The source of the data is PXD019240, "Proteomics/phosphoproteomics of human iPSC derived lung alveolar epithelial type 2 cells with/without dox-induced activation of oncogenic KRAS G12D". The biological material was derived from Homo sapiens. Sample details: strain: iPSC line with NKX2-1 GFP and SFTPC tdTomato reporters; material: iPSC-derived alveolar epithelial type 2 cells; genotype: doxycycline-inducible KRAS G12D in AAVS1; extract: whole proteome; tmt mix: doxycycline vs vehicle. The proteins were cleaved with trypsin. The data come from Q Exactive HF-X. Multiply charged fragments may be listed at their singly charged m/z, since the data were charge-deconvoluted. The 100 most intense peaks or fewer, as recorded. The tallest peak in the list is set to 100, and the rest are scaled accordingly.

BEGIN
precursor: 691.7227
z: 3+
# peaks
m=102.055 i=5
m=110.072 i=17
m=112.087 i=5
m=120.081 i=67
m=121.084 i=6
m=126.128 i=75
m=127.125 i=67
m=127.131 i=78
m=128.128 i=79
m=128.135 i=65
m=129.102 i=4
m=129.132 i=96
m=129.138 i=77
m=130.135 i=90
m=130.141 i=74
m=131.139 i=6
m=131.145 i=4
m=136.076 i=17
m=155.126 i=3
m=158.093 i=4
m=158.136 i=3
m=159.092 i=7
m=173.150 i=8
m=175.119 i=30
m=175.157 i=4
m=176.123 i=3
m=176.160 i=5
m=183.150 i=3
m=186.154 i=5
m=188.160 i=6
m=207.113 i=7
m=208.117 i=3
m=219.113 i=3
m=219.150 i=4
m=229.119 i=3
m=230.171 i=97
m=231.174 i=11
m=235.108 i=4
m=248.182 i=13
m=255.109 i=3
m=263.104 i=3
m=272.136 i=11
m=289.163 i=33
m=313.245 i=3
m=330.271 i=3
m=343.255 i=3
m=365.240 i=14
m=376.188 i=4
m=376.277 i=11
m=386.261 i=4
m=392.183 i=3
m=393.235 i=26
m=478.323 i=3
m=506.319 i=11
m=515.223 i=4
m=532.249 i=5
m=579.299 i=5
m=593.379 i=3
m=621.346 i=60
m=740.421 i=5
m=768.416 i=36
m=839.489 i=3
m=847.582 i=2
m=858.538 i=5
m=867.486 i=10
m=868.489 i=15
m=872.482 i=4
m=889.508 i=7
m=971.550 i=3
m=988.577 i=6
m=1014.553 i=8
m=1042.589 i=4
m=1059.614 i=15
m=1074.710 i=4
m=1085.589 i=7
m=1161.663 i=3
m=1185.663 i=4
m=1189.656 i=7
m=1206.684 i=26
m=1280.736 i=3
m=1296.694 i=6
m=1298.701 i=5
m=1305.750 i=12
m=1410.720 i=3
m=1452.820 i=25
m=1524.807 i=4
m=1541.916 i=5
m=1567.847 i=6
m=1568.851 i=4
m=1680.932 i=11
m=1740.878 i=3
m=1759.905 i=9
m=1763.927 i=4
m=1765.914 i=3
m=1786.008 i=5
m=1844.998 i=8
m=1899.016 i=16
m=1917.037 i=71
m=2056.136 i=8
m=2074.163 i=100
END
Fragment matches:
  175.12 y1+ +R
  289.16 y2+ +N
  532.25 y4+ +NE
  889.51 y5+ +K(tmt)
  988.58 y6+ +V
  1059.61 y7+ +A
  1206.68 y8+ +F
  1305.75 y9+ +V
  1452.82 y10+ +F
  1567.85 y11+ +D
  1680.93 y12+ +L
  393.24 b1+ +(tmt)-Y
  506.32 b2+ +L
  621.35 b3+ +D
  768.42 b4+ +F
  867.49 b5+ +V
  1014.55 b6+ +F
  1085.59 b7+ +A
  1541.92 b9+ +VK(tmt)
  158.09 y1-NH3+
  272.14 y2-NH3+
  515.22 y4-NH3+
  872.48 y5-NH3+
  971.55 y6-NH3+
  1042.59 y7-NH3+
  1189.66 y8-NH3+
  365.24 a1+
  478.32 a2+
  740.42 a4+
  839.49 a5+
  219.11 int FA
  229.12 int LD
  235.11 int DF-CO
  263.10 int DF
  376.19 int LDF
  102.06 Imm-E
  112.09 Imm-R-NH3
  120.08 Imm-F
  136.08 Imm-Y
  230.17 intact tag
  126.13 reporter
  127.13 reporter
  127.13 reporter
  128.13 reporter
  128.14 reporter
  129.13 reporter
  129.14 reporter
  130.14 reporter
  130.14 reporter
  131.14 reporter
  131.15 reporter
  121.08 Imm-F isotope
  176.12 y1+ isotope
  231.17 intact tag isotope
  1568.85 y11+ isotope
Ranked matches:
1. (tmt)-YLDFVFAVK(tmt)NENR | very high
Modifications: a TMT 6/10/11-plex tag on the N-terminus and a TMT 6/10/11-plex tag on K9; Error: +0.1 ppm; Intensity explained: 77%; Source protein: Lysosome-associated membrane glycoprotein 2 (LAMP2, P13473); Location: 281-293